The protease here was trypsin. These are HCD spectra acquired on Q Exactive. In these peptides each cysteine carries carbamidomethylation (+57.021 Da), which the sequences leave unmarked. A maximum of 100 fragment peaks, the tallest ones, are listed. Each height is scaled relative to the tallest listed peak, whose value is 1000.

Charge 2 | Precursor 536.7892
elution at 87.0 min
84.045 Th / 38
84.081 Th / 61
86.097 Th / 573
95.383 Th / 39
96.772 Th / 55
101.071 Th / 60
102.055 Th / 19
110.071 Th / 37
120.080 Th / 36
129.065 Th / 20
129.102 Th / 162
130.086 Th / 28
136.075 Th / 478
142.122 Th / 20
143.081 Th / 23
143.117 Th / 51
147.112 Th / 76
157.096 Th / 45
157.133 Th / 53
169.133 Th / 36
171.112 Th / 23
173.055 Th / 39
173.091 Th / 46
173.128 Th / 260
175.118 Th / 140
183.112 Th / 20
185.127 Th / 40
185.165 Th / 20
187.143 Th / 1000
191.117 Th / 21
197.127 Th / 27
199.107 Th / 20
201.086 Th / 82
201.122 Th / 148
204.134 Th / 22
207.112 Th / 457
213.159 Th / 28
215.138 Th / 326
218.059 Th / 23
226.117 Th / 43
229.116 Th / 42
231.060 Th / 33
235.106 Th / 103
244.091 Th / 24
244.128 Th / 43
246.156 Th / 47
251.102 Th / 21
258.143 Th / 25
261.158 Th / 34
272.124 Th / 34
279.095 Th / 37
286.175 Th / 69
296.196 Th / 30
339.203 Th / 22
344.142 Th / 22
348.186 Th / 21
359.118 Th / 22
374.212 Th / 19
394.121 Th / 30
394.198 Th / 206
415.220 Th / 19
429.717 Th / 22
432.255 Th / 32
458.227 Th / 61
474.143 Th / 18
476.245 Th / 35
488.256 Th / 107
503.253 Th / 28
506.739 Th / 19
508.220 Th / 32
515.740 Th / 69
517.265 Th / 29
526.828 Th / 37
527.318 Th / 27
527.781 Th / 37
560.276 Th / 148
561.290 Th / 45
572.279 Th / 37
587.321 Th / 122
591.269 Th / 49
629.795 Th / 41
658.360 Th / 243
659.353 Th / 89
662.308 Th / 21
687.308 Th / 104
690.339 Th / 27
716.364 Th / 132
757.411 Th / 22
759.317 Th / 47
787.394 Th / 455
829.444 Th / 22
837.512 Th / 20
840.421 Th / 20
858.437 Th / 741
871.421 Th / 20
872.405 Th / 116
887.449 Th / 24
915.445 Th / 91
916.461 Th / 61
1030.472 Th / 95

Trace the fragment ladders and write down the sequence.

A precursor at m/z 536.7892 with charge 2+ means a neutral mass of 1071.564 Da.

For the y series, read from the C-terminus and start from water plus a proton (19.018):
y1 175.118: +156.100 = R
y2 246.156: +71.038 = A
y3 374.212: +128.056 = Q
y4 488.256: +114.044 = N
y5 587.321: +99.065 = V
y6 658.360: +71.039 = A
y7 787.394: +129.034 = E
y8 858.437: +71.043 = A
What is left from the last y ion to MH+: 214.13 = possibly L/I + T

Reading the b ions from the N-terminus, with a proton (1.007) as the start:
b2 215.138: +214.131 = possibly L/I + T
b3 286.175: +71.037 = A
b4 415.220: +129.045 = E

What the steps support is (214.131 Da)AEAVNQAR; they leave the rest open.

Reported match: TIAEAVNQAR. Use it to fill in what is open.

TI weighs 214.132, for the gap of 214.131.
Calculated mass 1071.567 Da; observed 1071.564 Da.

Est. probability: 99%
Ions assigned: 84.045 is Imm-E-H2O, 86.097 is Imm-L/I, 101.071 is Imm-Q, 102.055 is Imm-E, 143.117 is internal AV-CO, 157.133 is internal IA-CO, 171.112 is internal AV, 173.091 is internal AE-CO, 175.118 is y1, 185.127 is internal IA, 187.143 is a2, 197.127 is b2-H2O, 201.086 is internal AE, 215.138 is b2, 246.156 is y2, 272.124 is internal AEA, 286.175 is b3, 374.212 is y3, 415.220 is b4, 429.717 is y8^2, 488.256 is y4, 527.781 is precursor-H2O^2, 587.321 is y5, 658.360 is y6, 787.394 is y7, 840.421 is y8-H2O, 858.437 is y8